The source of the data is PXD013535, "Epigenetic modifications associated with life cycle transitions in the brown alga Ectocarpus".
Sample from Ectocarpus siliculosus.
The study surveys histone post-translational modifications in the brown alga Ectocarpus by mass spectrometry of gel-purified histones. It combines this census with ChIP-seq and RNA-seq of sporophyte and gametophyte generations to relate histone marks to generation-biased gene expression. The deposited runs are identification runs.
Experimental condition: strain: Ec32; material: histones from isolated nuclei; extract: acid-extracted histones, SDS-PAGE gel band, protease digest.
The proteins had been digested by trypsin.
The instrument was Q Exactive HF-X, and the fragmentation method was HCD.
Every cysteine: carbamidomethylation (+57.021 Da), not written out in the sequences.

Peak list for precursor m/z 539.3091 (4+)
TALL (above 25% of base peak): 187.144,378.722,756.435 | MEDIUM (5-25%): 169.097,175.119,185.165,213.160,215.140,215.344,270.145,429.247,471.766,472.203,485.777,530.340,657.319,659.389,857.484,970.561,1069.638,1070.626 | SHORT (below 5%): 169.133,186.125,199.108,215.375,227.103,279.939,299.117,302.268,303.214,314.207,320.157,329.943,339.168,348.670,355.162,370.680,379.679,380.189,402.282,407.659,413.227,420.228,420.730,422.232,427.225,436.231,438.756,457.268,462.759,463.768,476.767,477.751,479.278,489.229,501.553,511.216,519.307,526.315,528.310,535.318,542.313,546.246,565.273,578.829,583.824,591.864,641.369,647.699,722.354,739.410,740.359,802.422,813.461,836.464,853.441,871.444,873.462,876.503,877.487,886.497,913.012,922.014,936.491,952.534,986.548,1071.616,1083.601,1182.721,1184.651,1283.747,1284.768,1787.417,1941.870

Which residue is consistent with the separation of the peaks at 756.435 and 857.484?
Delta = 101.049; match: threonine (T) (residue mass 101.048).

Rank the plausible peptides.
TIPATSDGKTIVLTPEQVKR
Certainty: secure
Other contenders: none

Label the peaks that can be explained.
169.097 internal PA, 175.119 y1, 185.165 internal IV-CO, 186.125 internal GK, 187.144 a2, 199.108 internal TP, 213.160 internal IV, 215.140 b2, 227.103 internal PE, 270.145 internal PAT, 303.214 y2, 314.207 internal TIV, 355.162 internal PEQ, 378.722 y6²⁺, 402.282 y3, 420.730 y7-NH3²⁺, 427.225 b9-H2O²⁺, 429.247 y7²⁺, 436.231 b9²⁺, 472.203 internal PATSD, 477.751 b10-H2O²⁺, 485.777 y18⁴⁺, 526.315 y9-H2O²⁺, 530.340 y4, 535.318 y9²⁺, 583.824 b12-H2O²⁺, 591.864 y10²⁺, 641.369 y5-H2O, 659.389 y5, 739.410 y6-NH3, 756.435 y6, 853.441 b9-H2O, 857.484 y7, 871.444 b9, 877.487 y16-H2O²⁺, 886.497 y16²⁺, 913.012 y17-H2O²⁺, 922.014 y17²⁺, 970.561 y8, 1069.638 y9, 1182.721 y10, 1184.651 b12